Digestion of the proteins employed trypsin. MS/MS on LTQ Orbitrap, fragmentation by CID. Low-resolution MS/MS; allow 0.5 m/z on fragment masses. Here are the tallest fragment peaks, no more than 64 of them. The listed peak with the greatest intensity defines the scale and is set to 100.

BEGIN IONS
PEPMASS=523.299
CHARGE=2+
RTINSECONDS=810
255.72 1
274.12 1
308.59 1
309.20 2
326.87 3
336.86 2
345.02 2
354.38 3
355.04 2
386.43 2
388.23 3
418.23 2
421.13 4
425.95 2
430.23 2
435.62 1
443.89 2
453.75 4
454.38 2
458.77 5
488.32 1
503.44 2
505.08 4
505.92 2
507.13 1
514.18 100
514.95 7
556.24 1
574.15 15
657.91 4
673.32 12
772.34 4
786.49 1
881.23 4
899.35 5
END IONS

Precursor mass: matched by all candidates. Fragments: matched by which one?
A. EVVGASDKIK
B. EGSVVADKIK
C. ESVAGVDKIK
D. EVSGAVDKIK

B. Matched b and y ion counts: 6 for A, 13 for B, 7 for C and 9 for D.

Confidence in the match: very high, 99%
Matched peaks: 388.23 y3; 574.15 y5; 673.32 y6; 772.34 y7; 430.23 y8^2; 458.77 y9^2; 421.13 y8-H2O^2; 881.23 b9-H2O; 345.02 a4; 514.18 p-H2O^2